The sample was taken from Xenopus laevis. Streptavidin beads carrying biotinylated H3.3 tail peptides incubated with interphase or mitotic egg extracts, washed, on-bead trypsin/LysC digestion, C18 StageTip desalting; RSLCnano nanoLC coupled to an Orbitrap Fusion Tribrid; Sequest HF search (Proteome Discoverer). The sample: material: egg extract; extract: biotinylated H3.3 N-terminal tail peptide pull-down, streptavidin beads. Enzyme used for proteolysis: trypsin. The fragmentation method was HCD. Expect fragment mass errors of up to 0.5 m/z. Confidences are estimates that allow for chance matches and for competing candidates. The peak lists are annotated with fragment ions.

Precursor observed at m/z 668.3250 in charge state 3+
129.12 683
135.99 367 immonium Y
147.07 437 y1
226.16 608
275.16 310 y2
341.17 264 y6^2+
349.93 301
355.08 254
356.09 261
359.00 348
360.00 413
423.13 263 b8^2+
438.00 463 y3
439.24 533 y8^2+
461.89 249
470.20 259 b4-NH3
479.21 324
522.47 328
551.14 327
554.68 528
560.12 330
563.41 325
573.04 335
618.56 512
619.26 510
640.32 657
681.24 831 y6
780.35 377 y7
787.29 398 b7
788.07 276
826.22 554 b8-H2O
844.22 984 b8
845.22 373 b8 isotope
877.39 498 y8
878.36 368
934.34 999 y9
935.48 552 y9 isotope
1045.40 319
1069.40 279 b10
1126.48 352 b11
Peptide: ESNRGNEGPQGPVGSVYQK (99%)
Error: +1.4 ppm; Matched intensity: 52%; Observed mass: 2001.953 Da